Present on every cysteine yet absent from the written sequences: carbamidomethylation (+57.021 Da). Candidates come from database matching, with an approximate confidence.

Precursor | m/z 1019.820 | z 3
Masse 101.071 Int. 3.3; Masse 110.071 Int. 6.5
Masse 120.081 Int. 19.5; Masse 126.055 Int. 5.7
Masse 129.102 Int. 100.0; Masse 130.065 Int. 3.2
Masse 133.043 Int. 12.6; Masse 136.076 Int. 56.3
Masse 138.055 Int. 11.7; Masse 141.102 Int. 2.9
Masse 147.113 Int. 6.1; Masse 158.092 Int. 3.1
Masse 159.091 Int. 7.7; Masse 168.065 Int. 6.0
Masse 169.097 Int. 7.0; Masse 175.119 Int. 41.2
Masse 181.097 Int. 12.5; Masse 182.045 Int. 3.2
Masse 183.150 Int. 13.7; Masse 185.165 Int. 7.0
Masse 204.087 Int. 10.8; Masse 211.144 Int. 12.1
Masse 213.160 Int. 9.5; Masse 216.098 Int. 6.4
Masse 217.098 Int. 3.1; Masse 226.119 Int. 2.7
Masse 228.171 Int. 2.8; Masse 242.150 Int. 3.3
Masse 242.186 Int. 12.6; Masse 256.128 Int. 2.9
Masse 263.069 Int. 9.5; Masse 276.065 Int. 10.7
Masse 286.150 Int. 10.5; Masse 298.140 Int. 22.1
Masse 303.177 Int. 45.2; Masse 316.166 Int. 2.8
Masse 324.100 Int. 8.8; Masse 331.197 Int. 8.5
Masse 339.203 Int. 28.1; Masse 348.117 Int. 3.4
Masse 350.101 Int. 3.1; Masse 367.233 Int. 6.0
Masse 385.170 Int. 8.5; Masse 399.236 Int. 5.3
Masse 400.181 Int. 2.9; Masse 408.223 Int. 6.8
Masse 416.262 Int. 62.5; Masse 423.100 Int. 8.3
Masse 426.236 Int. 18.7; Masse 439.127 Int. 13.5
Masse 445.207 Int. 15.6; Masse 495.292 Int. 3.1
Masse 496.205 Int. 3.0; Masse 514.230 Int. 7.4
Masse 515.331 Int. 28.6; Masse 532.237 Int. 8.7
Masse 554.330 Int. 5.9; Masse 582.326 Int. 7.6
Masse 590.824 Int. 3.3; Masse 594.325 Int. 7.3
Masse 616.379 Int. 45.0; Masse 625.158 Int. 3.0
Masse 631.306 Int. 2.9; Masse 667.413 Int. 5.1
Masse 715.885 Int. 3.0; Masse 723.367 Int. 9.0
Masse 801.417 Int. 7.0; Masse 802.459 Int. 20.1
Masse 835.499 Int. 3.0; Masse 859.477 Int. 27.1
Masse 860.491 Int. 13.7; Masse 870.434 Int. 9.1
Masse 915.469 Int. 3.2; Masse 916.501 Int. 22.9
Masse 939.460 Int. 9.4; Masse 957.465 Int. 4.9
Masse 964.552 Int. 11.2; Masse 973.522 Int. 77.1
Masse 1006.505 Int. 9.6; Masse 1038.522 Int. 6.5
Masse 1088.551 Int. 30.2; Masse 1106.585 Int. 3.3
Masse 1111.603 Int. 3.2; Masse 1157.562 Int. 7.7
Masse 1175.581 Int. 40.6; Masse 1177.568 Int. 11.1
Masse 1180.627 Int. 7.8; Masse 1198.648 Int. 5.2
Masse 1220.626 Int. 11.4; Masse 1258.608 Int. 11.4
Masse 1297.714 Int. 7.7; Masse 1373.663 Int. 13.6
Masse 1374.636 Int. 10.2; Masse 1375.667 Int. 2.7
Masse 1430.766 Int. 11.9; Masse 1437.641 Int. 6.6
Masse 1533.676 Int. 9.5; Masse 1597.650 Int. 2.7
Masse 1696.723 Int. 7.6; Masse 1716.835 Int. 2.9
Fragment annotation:
y1 175.119
y2 303.177
y3 416.262
y4 515.331
y5 616.379
y6 802.459
y7 859.477
y8 916.501
y9 973.522
y10 1088.551
y11 1175.581
y13 1437.641
b2 242.186
b6 667.413
b8 835.499
b9 964.552
b11 1198.648
b12 1297.714
y1-NH3 158.092
y2-NH3 286.150
y3-NH3 399.236
y11-H2O 1157.562
y14-CH4SO 1533.676
b11-H2O 1180.627
b11-H2O++ 590.824
internal-PA-CO 141.102
internal-PA 169.097
internal-PL-CO 183.150
internal-VI-CO 185.165
internal-PL 211.144
internal-VI 213.160
internal-QS 216.098
internal-LQ 242.150
internal-SPA 256.128
internal-DM[Oxidation] 263.069
internal-CD 276.065
internal-PAE 298.140
internal-YC 324.100
internal-PLQ 339.203
internal-DM[Oxidation]S 350.101
internal-SPAE 385.170
internal-CDM[Oxidation] 423.100
internal-PLQS 426.236
internal-YCD 439.127
internal-PAEF 445.207
internal-PAEFS 532.237
internal-PLQSPA 594.325
internal-PAEFSV 631.306
imm Q 101.071
imm F 120.081
imm C(cam) 133.043
imm Y 136.076
imm W 159.091
Candidate peptides:
#1 IKPLQSPAEFSVYCDM[Oxidation]SDGGGWTVIQR (prob. 99%)
Elemental formula: C134H205N35O43S2
Share of listed intensity explained: 68%
Bonds covered: 18 of 26
Source protein: Fibrinogen-like protein 1 (FGL1, Q08830)
Taxon: Homo sapiens
Residues whose order the peaks leave open: I1-K2, P3-S6, P7-A8, F10-S11, Y13-C14, D15-M16

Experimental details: The specimen is from Homo sapiens. Sample details: material: ejaculated spermatozoa. The proteins had been digested by trypsin. The fragmentation method was HCD.